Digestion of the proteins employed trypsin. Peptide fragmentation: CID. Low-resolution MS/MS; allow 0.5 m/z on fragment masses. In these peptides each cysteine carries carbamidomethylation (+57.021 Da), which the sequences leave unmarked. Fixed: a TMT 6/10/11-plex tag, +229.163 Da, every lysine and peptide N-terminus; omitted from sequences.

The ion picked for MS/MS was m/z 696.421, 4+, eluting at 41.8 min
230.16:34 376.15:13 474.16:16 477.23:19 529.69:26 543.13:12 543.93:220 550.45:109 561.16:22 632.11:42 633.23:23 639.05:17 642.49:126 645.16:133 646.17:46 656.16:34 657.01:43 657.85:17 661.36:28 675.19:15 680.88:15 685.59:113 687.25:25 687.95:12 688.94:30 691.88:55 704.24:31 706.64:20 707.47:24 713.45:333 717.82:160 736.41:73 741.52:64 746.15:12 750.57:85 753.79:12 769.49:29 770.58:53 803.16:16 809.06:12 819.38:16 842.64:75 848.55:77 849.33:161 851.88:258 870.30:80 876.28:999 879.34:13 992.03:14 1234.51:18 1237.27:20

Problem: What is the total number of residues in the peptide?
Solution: Its length is 18 residues.

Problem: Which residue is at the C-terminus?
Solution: That is lysine (K).

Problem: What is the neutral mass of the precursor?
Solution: 2781.655 Da = 4 × (m/z − 1.00728).

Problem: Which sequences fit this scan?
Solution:
* PFSAPKPQTSPSPKPATK, 0.99

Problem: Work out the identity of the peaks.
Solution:
| m/z | ion |
|---|---|
| 543.93 | b6(2+) |
| 550.45 | y6(2+) |
| 561.16 | b3 |
| 642.49 | y8(2+) |
| 645.16 | y4 |
| 646.17 | y4 iso1 |
| 685.59 | y13(3+) |
| 713.45 | b14(3+) |
| 717.82 | y14(3+) |
| 736.41 | y10(2+) |
| 750.57 | b10(2+) |
| 770.58 | y16(3+) |
| 842.64 | b12(2+) |
| 849.33 | y12(2+) |

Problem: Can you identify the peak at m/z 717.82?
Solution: Identity of m/z 717.82: y14(3+) - the last 14 residues (PKPQTSPSPKPATK), charge 3+.

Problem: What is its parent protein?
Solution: Adenylyl cyclase-associated protein 1 (Cap1, P40124), residues 298 to 315.

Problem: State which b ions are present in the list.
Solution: b3, b6, b10, b12 and b14.

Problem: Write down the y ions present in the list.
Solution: y4, y6, y8, y10, y12, y13, y14 and y16.